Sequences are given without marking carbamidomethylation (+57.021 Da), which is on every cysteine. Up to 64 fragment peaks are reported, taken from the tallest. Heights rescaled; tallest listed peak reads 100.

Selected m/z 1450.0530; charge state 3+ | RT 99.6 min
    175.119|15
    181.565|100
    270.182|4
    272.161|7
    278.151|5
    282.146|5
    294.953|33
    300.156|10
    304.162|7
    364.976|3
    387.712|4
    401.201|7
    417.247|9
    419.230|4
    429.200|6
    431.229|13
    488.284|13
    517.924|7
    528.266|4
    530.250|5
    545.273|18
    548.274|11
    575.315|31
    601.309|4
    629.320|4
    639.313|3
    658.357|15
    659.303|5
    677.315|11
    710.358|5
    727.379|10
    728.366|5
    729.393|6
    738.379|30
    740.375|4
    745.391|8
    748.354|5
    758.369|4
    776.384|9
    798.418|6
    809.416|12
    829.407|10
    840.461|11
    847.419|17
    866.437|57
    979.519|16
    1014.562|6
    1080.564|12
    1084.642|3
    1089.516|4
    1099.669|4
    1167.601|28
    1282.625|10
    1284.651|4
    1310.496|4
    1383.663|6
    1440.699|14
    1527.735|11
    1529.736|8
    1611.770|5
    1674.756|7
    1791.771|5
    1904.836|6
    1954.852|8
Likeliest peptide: FTK(+42.01)EEVAPYK(+42.01)NLSIVGLVGSIDNDM(+15.99)SGTDSTIGAYSALER 0.90
Mods: acetylation on K3, acetylation on K10 and oxidation on M25 | Calculated mass: 4347.1104 Da | Intensity explained: 63% | Bond coverage: 21 of 39 | Species: Saccharomyces cerevisiae | Order not fixed by the main ion series: F1-K3, P8-D24
Peak assignments: y1 (175.119), int(IVG) (270.182), int(TK(+42.01)) (272.161), int(K(+42.01)E-H2O) (282.146), int(K(+42.01)E) (300.156), y2 (304.162), int(TK(+42.01)E) (401.201), y3 (417.247), b3 (419.230), int(K(+42.01)EE) (429.200), int(PYK(+42.01)) (431.229), y4 (488.284), int(K(+42.01)EEV) (528.266), int(TK(+42.01)EE) (530.250), b9-H2O++ (545.273), b4 (548.274), y5 (575.315), int(PYK(+42.01)NL) (658.357), b5-H2O (659.303), b5 (677.315), y6 (738.379), int(PYK(+42.01)NLS) (745.391), b6-H2O (758.369), b6 (776.384), y7 (809.416), b7-H2O (829.407), b7 (847.419), y8 (866.437), y9 (979.519), y10 (1080.564), b9-H2O (1089.516), y11 (1167.601), y12 (1282.625), y13 (1383.663), y14 (1440.699), y15 (1527.735), y16 (1674.756)

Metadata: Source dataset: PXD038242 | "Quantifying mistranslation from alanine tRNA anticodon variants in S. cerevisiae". The sample was taken from Saccharomyces cerevisiae. Sample details: material: cells; medium: medium lacking leucine and uracil. The protein sample was treated with trypsin for digestion. Instrument: Orbitrap Eclipse; fragmentation: HCD.